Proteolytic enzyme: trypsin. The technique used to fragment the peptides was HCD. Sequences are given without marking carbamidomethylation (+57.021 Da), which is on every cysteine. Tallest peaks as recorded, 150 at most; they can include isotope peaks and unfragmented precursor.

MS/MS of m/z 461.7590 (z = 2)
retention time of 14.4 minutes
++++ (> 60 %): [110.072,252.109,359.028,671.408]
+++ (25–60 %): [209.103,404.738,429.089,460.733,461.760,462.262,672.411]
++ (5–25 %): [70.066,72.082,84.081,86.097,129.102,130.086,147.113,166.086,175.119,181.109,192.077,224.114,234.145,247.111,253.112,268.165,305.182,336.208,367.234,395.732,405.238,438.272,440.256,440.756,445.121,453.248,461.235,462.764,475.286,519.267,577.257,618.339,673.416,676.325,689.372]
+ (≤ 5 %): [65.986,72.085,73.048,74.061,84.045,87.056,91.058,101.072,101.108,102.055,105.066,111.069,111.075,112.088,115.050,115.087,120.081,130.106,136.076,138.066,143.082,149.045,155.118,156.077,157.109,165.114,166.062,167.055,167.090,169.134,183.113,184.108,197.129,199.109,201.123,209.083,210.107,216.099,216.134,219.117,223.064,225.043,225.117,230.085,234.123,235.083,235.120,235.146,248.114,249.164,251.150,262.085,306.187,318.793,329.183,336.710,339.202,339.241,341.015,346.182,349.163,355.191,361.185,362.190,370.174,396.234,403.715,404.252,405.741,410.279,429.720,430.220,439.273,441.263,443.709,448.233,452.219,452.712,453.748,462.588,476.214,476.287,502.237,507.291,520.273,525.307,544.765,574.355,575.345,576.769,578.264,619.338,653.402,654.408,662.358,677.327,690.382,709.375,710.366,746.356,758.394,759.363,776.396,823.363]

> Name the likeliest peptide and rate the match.
1) [Carbamyl]-AHPVAVASK [near certain, 99%]

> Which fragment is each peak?
- 70.066: imm P
- 72.082: imm V
- 84.081: imm K-NH3
- 87.056: a1
- 101.108: imm K
- 110.072: imm H
- 111.075: imm H M+1
- 115.050: b1
- 129.102: y1-H2O
- 130.086: y1-NH3
- 130.106: y1-H2O M+1
- 147.113: y1
- 169.134: int PV-CO
- 197.129: int PV
- 216.134: y2-H2O
- 224.114: a2
- 225.117: a2 M+1
- 234.145: y2
- 235.120: int HP
- 235.146: y2 M+1
- 252.109: b2
- 253.112: b2 M+1
- 268.165: int PVA
- 305.182: y3
- 306.187: y3 M+1
- 329.183: int AVAS
- 336.208: y7^2+
- 336.710: y7^2+ M+1
- 349.163: b3
- 367.234: int PVAV
- 395.732: y8-H2O^2+
- 396.234: y8-H2O^2+ M+1
- 404.252: y4
- 404.738: y8^2+
- 405.238: y8^2+ M+1
- 405.741: y8^2+ M+2
- 438.272: int PVAVA
- 439.273: int PVAVA M+1
- 448.233: b4
- 453.248: prec-NH3^2+
- 453.748: prec-NH3^2+ M+1
- 461.760: prec^2+
- 462.262: prec^2+ M+1
- 462.764: prec^2+ M+2
- 475.286: y5
- 476.287: y5 M+1
- 519.267: b5
- 520.273: b5 M+1
- 525.307: int PVAVAS
- 574.355: y6
- 618.339: b6
- 619.338: b6 M+1
- 653.402: y7-H2O
- 654.408: y7-H2O M+1
- 671.408: y7
- 672.411: y7 M+1
- 673.416: y7 M+2
- 689.372: b7
- 758.394: b8-H2O